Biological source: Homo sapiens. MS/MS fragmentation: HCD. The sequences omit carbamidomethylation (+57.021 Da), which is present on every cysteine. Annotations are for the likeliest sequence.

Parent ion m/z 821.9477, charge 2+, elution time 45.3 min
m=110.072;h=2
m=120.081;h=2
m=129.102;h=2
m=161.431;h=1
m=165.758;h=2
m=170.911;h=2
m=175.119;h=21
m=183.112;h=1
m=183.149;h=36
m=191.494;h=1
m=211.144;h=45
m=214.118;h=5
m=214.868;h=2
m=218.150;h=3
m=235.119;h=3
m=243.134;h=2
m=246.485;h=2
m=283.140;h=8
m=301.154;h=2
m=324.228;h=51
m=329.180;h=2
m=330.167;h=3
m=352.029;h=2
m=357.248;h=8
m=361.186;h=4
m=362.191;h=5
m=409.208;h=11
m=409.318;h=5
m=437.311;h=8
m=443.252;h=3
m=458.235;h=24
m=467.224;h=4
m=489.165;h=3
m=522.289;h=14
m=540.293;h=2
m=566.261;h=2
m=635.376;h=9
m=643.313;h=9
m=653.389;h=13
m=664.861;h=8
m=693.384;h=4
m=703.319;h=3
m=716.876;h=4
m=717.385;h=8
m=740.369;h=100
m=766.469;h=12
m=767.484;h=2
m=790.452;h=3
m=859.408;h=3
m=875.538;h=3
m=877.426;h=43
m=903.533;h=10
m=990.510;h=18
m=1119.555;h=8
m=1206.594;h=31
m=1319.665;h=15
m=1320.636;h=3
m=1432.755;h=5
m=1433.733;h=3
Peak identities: y1 (175.119), y3 (361.186), y4 (458.235), y6 (643.313), y7 (740.369), y8 (877.426), y9 (990.510), y10 (1119.555), y11 (1206.594), y12 (1319.665), y13 (1432.755), y13++ (716.876), b2 (211.144), b3 (324.228), b4 (437.311), b6 (653.389), b7 (766.469), b8 (903.533), y8-H2O (859.408), b6-H2O (635.376), a2 (183.149), a4 (409.318), a8 (875.538), internal HP (235.119), internal EI (243.134), internal PGQ (283.140), internal ISE (330.167), internal LISE (443.252), internal SEIH (467.224), internal PGQPAD (566.261), immonium H (110.072)
Best match: PILISEIHPGQPADR - secure
Modified residues: none | Bonds covered: 11 of 14 | From protein: Golgi-associated PDZ and coiled-coil motif-containing protein (GOPC, Q9HD26) | Taxon: Homo sapiens | Neutral mass: 1641.881 Da